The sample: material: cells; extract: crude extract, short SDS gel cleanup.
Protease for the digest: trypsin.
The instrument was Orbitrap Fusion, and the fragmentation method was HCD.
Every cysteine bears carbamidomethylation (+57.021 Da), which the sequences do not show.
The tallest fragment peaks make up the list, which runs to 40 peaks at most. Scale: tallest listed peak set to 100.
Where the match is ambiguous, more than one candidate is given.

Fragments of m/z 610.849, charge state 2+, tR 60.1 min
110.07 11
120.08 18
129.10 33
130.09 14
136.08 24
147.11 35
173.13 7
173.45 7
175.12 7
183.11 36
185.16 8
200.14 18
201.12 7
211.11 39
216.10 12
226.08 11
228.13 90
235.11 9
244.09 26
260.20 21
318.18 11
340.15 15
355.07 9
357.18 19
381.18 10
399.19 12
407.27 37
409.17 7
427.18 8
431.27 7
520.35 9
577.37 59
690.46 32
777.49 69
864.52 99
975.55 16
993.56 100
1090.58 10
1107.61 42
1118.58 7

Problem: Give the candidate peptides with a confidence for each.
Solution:
1. LNESSLGLFIK	firm, 99%

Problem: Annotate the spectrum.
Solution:
| m/z | ion |
|---|---|
| 147.11 | y1 |
| 260.20 | y2 |
| 407.27 | y3 |
| 520.35 | y4 |
| 577.37 | y5 |
| 690.46 | y6 |
| 777.49 | y7 |
| 864.52 | y8 |
| 993.56 | y9 |
| 1107.61 | y10 |
| 228.13 | b2 |
| 357.18 | b3 |
| 129.10 | y1-H2O |
| 130.09 | y1-NH3 |
| 975.55 | y9-H2O |
| 1090.58 | y10-NH3 |
| 211.11 | b2-NH3 |
| 340.15 | b3-NH3 |
| 427.18 | b4-NH3 |
| 200.14 | a2 |
| 173.13 | SL-CO internal |
| 183.11 | SL-H2O internal |
| 201.12 | SL internal |
| 216.10 | NE-CO internal |
| 226.08 | NE-H2O internal |
| 244.09 | NE internal |
| 318.18 | GLF internal |
| 431.27 | LGLF internal |
| 120.08 | immonium F |

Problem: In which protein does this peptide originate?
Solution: YccA-like membrane protein (SMUL_3270, A0AA86APE5, Sulfurospirillum multivorans), residues 23 to 33.

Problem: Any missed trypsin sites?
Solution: There are none.